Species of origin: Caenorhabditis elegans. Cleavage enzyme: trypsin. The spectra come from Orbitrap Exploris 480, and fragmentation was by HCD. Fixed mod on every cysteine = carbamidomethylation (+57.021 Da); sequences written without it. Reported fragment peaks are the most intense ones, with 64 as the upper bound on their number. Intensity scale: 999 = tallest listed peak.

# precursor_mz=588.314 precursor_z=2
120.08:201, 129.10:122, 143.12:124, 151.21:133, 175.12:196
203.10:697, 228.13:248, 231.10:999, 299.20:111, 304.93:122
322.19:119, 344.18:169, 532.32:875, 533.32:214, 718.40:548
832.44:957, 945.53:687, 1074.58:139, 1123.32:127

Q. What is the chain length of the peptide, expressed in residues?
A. Residues: 9.

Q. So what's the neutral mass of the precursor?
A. By the relation M = (m/z − 1.00728) × 2, M is 1174.613 Da.

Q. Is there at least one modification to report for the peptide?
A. The answer is no.

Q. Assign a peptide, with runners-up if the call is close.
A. TEINWPIFR, secure

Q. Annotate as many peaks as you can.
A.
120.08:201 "immonium F", 129.10:122 "unknown", 143.12:124 "unknown", 151.21:133 "unknown", 175.12:196 "y1"
203.10:697 "a2", 228.13:248 "internal-IN", 231.10:999 "b2", 299.20:111 "unknown", 304.93:122 "unknown"
322.19:119 "y2", 344.18:169 "b3", 532.32:875 "y4", 533.32:214 "unknown", 718.40:548 "y5"
832.44:957 "y6", 945.53:687 "y7", 1074.58:139 "y8", 1123.32:127 "unknown"

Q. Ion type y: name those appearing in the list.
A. y1, y2, y4, y5, y6, y7 and y8.

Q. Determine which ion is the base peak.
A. The identity of the m/z 231.10 peak is b2: the first 2 residues (TE), charge 1+.

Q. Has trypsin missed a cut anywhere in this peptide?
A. Missed sites: 0.